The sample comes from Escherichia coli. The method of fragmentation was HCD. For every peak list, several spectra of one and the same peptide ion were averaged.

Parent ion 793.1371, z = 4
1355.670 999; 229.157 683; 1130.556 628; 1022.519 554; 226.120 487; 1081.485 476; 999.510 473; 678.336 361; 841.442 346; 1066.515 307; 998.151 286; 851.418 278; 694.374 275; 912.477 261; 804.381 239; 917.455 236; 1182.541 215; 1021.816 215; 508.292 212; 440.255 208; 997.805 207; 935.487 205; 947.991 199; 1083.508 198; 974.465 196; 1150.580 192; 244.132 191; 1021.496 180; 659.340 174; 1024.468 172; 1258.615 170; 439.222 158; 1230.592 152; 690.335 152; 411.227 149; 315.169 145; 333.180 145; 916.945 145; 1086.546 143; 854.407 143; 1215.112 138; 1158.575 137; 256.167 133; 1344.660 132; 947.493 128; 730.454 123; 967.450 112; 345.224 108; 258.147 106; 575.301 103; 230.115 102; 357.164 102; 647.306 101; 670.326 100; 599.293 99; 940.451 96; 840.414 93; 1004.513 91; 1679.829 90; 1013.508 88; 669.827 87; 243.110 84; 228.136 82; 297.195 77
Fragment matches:
ion	m/z
y3 +AVR	345.224
y4 +Y	508.292
y5 +W	694.374
y6 +F	841.442
y7 +A	912.477
y8 +S	999.510
y9 +M	1130.556
y10 +Q	1258.615
y11 +P	1355.670
y11^2	678.336
y14 +PNI	1679.829
b3 +IAA	256.167
b12	1230.592
b16^2	851.418
y11-NH3^2	669.827
int. AAT-H2O	226.120
int. AAT	244.132
int. KGE	315.169
int. PQM	357.164
y11-NH3^2 M+1	670.326
Rank 1: IAATMDNAQKGEIM[+15.9949]PNIPQMSAFWYAVR
How sure: likely, 65%
Not ruled out: IAATM[+15.9949]DNAQKGEIMPNIPQMSAFWYAVR - long shot, 25%
The doubt is over which residue is modified.